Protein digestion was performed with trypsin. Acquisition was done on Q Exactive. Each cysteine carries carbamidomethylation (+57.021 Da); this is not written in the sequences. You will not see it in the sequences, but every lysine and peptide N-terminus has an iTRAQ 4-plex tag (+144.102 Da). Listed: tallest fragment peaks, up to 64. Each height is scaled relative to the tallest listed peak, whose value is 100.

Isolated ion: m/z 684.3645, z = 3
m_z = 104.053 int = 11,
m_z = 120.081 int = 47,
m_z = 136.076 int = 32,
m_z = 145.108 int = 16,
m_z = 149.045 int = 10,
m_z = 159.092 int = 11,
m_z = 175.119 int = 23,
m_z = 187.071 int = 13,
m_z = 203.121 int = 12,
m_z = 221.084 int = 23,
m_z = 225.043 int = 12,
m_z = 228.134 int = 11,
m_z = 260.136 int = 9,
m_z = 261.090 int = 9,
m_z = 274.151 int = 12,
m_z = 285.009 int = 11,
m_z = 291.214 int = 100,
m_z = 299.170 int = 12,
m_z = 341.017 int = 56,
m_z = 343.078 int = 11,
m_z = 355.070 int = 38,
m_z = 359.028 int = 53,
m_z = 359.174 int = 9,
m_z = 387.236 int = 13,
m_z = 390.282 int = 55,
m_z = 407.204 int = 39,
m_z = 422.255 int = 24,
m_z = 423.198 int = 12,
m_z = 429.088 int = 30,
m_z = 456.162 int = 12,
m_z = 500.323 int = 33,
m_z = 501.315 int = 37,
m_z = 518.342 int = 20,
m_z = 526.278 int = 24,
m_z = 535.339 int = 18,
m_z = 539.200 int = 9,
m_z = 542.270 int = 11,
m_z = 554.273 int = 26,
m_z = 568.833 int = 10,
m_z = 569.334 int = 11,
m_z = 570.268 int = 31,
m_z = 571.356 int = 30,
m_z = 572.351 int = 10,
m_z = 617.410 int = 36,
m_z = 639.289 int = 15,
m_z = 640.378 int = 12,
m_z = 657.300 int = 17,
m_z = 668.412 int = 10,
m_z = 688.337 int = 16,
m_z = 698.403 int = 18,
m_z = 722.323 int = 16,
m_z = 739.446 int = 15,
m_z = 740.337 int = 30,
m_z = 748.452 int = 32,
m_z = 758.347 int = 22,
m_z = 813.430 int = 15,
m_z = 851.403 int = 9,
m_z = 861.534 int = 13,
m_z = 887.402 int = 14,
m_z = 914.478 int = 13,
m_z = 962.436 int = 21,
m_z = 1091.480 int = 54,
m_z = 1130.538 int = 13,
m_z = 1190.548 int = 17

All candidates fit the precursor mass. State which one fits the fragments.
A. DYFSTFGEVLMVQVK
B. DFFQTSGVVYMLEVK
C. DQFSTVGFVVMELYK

Option A.

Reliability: 0.99
Interpreted peaks:
291.21 y1
390.28 y2
518.34 y3
617.41 y4
748.45 y5
861.53 y6
260.14 b1
423.20 b2
570.27 b3
657.30 b4
758.35 b5
962.44 b7
1091.48 b8
1190.55 b9
501.32 y3-NH3
639.29 b4-H2O
740.34 b5-H2O
887.40 b6-H2O
542.27 a3
187.07 int(GE)
228.13 int(VQ)
359.17 int(MVQ)
104.05 Imm-M
120.08 Imm-F
136.08 Imm-Y
145.11 cleaved tag